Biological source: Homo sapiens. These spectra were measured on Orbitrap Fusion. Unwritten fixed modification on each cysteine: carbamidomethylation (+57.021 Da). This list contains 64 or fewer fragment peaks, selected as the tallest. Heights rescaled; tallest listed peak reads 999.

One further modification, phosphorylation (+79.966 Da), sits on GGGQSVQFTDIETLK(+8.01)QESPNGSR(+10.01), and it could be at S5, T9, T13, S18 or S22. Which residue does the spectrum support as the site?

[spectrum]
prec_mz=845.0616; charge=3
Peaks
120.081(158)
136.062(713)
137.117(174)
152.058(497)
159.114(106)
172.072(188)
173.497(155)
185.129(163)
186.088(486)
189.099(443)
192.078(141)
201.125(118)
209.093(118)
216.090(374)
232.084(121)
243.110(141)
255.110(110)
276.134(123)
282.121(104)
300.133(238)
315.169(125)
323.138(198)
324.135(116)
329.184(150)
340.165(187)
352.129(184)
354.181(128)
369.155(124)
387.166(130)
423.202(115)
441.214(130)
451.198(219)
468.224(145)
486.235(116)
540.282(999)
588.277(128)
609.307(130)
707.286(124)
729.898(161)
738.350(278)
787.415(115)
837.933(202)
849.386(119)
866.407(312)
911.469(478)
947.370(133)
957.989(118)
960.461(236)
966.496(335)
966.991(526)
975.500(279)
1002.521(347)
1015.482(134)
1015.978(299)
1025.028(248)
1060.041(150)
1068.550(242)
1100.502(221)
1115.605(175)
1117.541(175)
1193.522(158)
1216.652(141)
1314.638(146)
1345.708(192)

Ion evidence (y3+ at 329.184 and y5+ at 540.282) fits S18, not S22. The assignment to S18 agrees with y6+ at 707.286 and y9+ at 1100.502, while the assignment to T13 does not. ion(s): y6+ at 707.286, y9+ at 1100.502 and y11+ at 1314.638 | fits: S18 | does not fit: T9. GGGQSVQFTDIETLK(+8.01)QES(+79.97)PNGSR(+10.01), with S18 as the site.

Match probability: 0.99
What each peak is:
- 120.081: imm F
- 172.072: b3+
- 185.129: y1+
- 186.088: int. GQ
- 243.110: int. GGQ
- 276.134: int. QF
- 282.121: b4-H2O+
- 300.133: b4+
- 315.169: int. QSV
- 329.184: y3+
- 369.155: b5-H2O+
- 387.166: b5+
- 468.224: b6-H2O+
- 486.235: b6+
- 540.282: y5+
- 609.307: y6-H3PO4+
- 707.286: y6+
- 729.898: y13-H3PO4++
- 738.350: y7-H3PO4+
- 787.415: y14-H3PO4++
- 837.933: y15-H3PO4++
- 866.407: y8-H3PO4+
- 911.469: y16-H3PO4++
- 947.370: y8-NH3+
- 960.461: y16++
- 975.500: y17-H3PO4++
- 1002.521: y9-H3PO4+
- 1015.482: y17-H2O++
- 1015.978: y17-NH3++
- 1025.028: y18-H3PO4++
- 1068.550: y19-H3PO4++
- 1100.502: y9+
- 1115.605: y10-H3PO4+
- 1117.541: y19++
- 1216.652: y11-H3PO4+
- 1314.638: y11+
- 1345.708: y12-H3PO4+